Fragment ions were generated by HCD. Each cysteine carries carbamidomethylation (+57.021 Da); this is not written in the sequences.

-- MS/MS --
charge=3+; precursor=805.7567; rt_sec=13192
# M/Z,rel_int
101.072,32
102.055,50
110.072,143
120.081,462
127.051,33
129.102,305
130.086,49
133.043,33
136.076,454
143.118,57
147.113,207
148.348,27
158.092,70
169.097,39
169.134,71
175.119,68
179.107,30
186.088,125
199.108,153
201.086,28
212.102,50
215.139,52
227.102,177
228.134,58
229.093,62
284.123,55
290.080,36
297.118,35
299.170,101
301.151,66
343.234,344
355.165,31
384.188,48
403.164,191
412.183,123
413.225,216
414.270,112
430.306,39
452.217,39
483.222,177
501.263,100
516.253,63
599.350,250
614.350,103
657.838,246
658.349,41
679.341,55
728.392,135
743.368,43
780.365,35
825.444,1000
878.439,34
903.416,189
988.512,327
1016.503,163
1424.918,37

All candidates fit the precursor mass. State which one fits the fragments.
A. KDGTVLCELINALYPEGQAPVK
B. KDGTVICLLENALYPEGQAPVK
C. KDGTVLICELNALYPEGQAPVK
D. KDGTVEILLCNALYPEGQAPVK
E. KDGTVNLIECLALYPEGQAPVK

A (KDGTVLCELINALYPEGQAPVK). Count of matched b and y ions: 15 for A, 12 for B, 13 for C, 11 for D and 11 for E.

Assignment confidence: 99%
Fragment matches:
* 147.113 = y1
* 343.234 = y3
* 414.270 = y4
* 599.350 = y6
* 728.392 = y7
* 825.444 = y8
* 413.225 = y8^2
* 988.512 = y9
* 301.151 = b3
* 501.263 = b5
* 614.350 = b6
* 903.416 = b8
* 452.217 = b8^2
* 1016.503 = b9
* 657.838 = b12^2
* 129.102 = y1-H2O
* 130.086 = y1-NH3
* 227.102 = b2-NH3
* 284.123 = b3-NH3
* 384.188 = b4-H2O
* 158.092 = internal-NA-CO
* 169.097 = internal-AP
* 186.088 = internal-NA
* 228.134 = internal-IN
* 290.080 = internal-CE
* 299.170 = internal-INA
* 403.164 = internal-LCE
* 412.183 = internal-PEGQ
* 483.222 = internal-PEGQA
* 101.072 = immonium Q
* 102.055 = immonium E
* 133.043 = immonium C(cam)
* 136.076 = immonium Y